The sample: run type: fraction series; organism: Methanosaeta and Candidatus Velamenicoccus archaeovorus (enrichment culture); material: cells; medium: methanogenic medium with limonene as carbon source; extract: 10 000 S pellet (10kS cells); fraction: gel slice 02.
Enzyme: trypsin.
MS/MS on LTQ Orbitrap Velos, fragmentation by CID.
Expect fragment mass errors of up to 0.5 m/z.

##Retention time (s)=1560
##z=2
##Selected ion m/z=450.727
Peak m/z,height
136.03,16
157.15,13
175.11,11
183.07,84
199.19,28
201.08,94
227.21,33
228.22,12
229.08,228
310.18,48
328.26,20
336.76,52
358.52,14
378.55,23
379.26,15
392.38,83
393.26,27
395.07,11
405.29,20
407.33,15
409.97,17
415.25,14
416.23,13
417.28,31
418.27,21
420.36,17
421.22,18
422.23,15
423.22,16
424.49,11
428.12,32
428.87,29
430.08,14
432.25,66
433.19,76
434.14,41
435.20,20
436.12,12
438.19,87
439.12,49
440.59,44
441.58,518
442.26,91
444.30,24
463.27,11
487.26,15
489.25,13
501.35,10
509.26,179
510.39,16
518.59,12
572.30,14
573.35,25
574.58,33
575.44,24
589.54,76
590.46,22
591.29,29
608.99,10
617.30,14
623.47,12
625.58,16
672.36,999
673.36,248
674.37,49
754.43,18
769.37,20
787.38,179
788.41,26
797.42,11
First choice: LDYAQYK [0.99]
Monoisotopic mass: 899.4389 Da
Intensity explained: 65%
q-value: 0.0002
Peak identities: 310.18 y2 | 438.19 y3 | 509.26 y4 | 672.36 y5 | 336.76 y5 2+ | 787.38 y6 | 229.08 b2 | 591.29 b5 | 769.37 y6-H2O | 573.35 b5-H2O | 201.08 a2 | 441.58 prec-H2O 2+ | 510.39 y4 isotope | 673.36 y5 isotope | 788.41 y6 isotope